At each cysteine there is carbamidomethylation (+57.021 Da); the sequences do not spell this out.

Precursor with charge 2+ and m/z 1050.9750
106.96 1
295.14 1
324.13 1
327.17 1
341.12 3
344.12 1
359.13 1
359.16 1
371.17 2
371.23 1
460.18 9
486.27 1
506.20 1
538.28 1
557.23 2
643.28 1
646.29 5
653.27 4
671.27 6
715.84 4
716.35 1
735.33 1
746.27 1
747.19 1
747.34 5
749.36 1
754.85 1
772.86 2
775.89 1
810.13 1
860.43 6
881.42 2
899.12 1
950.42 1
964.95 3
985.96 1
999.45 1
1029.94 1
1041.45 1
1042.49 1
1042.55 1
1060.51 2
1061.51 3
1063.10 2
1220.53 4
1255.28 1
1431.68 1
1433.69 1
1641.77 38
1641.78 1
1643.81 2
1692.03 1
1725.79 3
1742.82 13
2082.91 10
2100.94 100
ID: DGWTPNPLCAEITCDVPR
Certainty: secure, 99%
Runners-up: none in contention
Mods: only the fixed ones
Monoisotopic mass: 2099.9405 Da
Explained intensity: 82%
Bonds covered: 11 of 17
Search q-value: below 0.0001
Precursor neutral mass: 2099.935 Da
Residues the ladder does not order: D1-G2, P7-L8, A10-E11, D15-R18
Fragment assignments: 341.12: b3-H2O, 359.13: b3, 371.17: internal-PLC, 460.18: b4, 486.27: y4, 557.23: b5, 643.28: a6, 646.29: y5, 653.27: b6-H2O, 671.27: b6, 715.84: y12^2, 747.34: y6, 772.86: y13^2, 860.43: y7, 881.42: b8, 964.95: y16^2, 1041.45: b9, 1042.49: y9-H2O, 1060.51: y9, 1220.53: y10, 1641.77: y14, 1725.79: y15-NH3, 1742.82: y15, 2100.94: precursor

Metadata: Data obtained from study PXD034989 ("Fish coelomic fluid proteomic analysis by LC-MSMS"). Digest: trypsin. The spectra were recorded on timsTOF Pro.